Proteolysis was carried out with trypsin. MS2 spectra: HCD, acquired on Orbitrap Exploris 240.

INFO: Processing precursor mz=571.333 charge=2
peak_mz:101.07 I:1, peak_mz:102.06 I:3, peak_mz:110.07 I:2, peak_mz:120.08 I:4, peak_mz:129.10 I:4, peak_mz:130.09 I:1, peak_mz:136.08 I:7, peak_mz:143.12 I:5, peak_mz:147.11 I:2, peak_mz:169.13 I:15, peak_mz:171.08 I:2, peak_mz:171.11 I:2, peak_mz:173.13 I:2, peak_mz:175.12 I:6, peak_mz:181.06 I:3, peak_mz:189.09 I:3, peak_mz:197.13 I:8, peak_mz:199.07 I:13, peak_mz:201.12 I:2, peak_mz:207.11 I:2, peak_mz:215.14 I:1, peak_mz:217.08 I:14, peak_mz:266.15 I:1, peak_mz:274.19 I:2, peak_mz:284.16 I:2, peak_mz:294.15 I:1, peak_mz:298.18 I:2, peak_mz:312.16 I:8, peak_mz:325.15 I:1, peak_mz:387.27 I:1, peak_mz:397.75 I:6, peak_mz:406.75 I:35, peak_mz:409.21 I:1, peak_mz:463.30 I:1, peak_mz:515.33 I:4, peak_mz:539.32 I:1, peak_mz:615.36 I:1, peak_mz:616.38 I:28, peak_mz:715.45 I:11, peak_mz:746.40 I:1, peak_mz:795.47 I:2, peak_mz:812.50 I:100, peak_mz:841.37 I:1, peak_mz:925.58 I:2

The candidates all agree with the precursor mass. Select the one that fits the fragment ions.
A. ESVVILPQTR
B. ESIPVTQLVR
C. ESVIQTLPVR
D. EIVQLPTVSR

B

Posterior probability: 99%
Matched peaks: 101.07 immonium Q, 102.06 a1, 169.13 internal-PV-CO, 173.13 internal-SI-CO, 175.12 y1, 189.09 a2, 197.13 internal-PV, 199.07 b2-H2O, 201.12 internal-SI, 217.08 b2, 274.19 y2, 298.18 internal-SIP, 312.16 b3-H2O, 387.27 y3, 397.75 y7-H2O^2, 406.75 y7^2, 409.21 b4-H2O, 463.30 y8^2, 515.33 y4, 539.32 internal-PVTQL, 616.38 y5, 715.45 y6, 795.47 y7-NH3, 812.50 y7, 925.58 y8